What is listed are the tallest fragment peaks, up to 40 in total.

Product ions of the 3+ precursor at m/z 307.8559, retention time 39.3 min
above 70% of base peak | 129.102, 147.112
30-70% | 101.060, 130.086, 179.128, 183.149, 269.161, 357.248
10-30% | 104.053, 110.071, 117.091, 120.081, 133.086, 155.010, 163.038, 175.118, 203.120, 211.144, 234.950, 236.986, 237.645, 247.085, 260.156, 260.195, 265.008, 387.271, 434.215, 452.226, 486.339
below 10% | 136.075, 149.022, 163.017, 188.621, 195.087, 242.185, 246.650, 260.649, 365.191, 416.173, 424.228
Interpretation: AVHGSLPIK 99%
Molecular formula: C42H72N12O11
Theoretical neutral mass: 920.5444 Da
Mass error: +1.6 ppm
Intensity explained: 45%
Bonds covered: 5 of 8
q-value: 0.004
Protein match: Pre-mRNA-processing factor 39 (PRPF39, Q86UA1)
Position in protein: 556-564
Organism: Homo sapiens
Assigned peaks: [(147.112, "y1"), (260.195, "y2"), (357.248, "y3"), (179.128, "y3^2+"), (365.191, "b4"), (452.226, "b5"), (129.102, "y1-H2O"), (130.086, "y1-NH3"), (242.185, "y2-H2O"), (434.215, "b5-H2O"), (424.228, "a5"), (110.071, "immonium H")]

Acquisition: The sample was prepared from Homo sapiens. Sample conditions: strain: Saos-2; material: cells; extract: co-immunoprecipitate. Enzymatic digestion was performed using trypsin. Fragment spectra were generated by HCD and measured on Q Exactive HF.